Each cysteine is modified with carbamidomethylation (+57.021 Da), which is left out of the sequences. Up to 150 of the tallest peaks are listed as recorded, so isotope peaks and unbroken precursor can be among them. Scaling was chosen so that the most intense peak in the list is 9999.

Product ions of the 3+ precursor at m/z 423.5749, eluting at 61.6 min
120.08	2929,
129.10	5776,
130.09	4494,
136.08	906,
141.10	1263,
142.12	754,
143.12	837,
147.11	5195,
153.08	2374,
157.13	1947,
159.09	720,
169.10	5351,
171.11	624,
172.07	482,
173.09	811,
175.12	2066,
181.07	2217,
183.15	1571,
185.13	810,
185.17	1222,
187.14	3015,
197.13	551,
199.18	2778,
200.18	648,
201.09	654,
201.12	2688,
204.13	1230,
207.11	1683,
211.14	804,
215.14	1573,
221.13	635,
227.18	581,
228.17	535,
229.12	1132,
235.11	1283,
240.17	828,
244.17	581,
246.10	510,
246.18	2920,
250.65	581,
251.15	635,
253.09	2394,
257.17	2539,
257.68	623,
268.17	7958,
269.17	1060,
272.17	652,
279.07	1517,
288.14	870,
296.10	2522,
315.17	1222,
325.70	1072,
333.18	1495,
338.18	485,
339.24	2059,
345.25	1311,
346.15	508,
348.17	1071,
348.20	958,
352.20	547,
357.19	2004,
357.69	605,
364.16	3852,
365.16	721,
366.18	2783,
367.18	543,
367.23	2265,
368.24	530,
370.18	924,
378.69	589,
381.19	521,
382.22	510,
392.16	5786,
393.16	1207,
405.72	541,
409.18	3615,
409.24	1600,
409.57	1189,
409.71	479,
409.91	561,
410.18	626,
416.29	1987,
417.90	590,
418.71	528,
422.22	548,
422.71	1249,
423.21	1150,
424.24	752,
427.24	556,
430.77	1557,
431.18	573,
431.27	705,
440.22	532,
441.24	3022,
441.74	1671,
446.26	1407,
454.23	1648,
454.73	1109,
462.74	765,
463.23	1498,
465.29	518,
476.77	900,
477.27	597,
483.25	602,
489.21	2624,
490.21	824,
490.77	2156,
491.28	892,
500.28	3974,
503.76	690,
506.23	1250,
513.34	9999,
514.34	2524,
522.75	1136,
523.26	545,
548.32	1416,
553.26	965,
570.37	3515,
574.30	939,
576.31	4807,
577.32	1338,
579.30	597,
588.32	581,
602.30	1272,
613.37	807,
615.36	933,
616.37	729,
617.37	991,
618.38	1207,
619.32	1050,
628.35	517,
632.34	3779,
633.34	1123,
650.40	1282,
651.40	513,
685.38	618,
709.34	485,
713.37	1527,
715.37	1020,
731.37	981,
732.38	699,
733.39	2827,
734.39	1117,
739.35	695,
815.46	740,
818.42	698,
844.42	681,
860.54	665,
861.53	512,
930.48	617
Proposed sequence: [+43.0058]-HDLPLHPAVVK
Match probability: 0.99
Modifications: carbamylation on the N-terminus
Chemical formula: C58H93N17O15
Error: -0.7 ppm
Matched intensity: 33%
Bond coverage: 10 of 10
Protein: Probable ATP-dependent RNA helicase DDX56 (DDX56, Q9NY93)
Location: 476-486
Organism: Homo sapiens
Fragment annotation: 147.11 y1 | 246.18 y2 | 345.25 y3 | 416.29 y4 | 513.34 y5 | 257.17 y5²⁺ | 650.40 y6 | 325.70 y6²⁺ | 860.54 y8 | 430.77 y8²⁺ | 181.07 b1 | 296.10 b2 | 409.18 b3 | 506.23 b4 | 619.32 b5 | 378.69 b6²⁺ | 462.74 b8²⁺ | 129.10 y1-H2O | 130.09 y1-NH3 | 228.17 y2-H2O | 153.08 a1 | 381.19 a3 | 417.90 parent-NH3³⁺ | 268.17 internal-PAV | 348.20 internal-PLH | 367.23 internal-PAVV | 615.36 internal-PLHPAV | 257.68 y5²⁺+i | 269.17 internal-PAV+i | 368.24 internal-PAVV+i | 431.27 y8²⁺+i | 514.34 y5+i | 616.37 internal-PLHPAV+i | 651.40 y6+i

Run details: Source organism: Homo sapiens. For digestion, trypsin was used. The technique used to fragment the peptides was HCD.